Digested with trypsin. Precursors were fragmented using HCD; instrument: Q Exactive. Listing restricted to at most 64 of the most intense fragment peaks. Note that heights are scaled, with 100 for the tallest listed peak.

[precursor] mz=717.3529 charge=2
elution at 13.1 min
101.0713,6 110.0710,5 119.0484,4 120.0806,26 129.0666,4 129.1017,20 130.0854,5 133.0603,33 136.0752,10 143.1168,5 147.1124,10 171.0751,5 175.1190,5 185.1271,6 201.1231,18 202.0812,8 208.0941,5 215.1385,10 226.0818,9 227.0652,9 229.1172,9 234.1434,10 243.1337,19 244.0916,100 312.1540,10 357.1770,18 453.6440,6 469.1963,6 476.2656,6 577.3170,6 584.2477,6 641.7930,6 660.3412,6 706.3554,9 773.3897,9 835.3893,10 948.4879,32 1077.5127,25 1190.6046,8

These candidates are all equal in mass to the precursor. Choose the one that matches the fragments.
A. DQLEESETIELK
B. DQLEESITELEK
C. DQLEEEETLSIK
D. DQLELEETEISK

Answer: D, DQLELEETEISK.

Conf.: 99%
Peak annotations:
147.1124  y(1)
234.1434  y(2)
476.2656  y(4)
577.3170  y(5)
706.3554  y(6)
835.3893  y(7)
948.4879  y(8)
1077.5127  y(9)
1190.6046  y(10)
244.0916  b(2)
357.1770  b(3)
129.1017  y(1)-H2O
130.0854  y(1)-NH3
226.0818  b(2)-H2O
227.0652  b(2)-NH3
469.1963  b(4)-NH3
201.1231  internal-IS
215.1385  internal-LE-CO
243.1337  internal-LE
101.0713  immonium Q